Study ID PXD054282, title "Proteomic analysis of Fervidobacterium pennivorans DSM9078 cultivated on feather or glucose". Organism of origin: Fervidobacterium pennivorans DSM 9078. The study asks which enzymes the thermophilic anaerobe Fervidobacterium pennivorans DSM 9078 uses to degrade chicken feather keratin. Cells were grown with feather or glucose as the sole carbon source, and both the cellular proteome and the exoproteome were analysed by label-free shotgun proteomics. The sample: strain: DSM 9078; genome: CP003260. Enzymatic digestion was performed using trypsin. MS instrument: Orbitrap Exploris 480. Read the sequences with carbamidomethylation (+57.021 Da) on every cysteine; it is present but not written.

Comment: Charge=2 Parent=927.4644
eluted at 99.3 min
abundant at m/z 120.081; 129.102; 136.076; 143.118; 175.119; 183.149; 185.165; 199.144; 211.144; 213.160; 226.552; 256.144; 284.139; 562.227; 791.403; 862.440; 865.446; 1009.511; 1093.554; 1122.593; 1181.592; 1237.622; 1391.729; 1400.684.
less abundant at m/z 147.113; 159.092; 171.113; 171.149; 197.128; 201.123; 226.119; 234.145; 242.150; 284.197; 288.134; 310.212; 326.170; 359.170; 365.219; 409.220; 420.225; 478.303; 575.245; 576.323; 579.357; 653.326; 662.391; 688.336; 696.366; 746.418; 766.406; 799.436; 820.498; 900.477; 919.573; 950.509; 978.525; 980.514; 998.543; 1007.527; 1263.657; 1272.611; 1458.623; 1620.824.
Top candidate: GLPWYDLFAPLGGYER [99%]
Modified residues: none | Elemental formula: C90H124N20O23 | Precursor error: -0.3 ppm | Explained intensity: 28% | Measured neutral mass: 1852.914 Da | Order not fixed by the main ion series: G1-L2, P3-W4, P10-E15
Assignments:
120.081  imm(F)
136.076  imm(Y)
143.118  a2
159.092  imm(W)
171.113  b2
175.119  y1
562.227  int(PWYD)
791.403  y7
862.440  y8
1009.511  y9
1122.593  y10
1237.622  y11
1400.684  y12
Probable second peptide in the scan: IVAVSDVSGGLYNENGLDIDDLIAYR, charge 3, m/z 927.80; its peaks: b2 213.160, b3 284.197, y3 409.220, y7 865.446, y8 978.525, y9 1093.554, y11 1263.657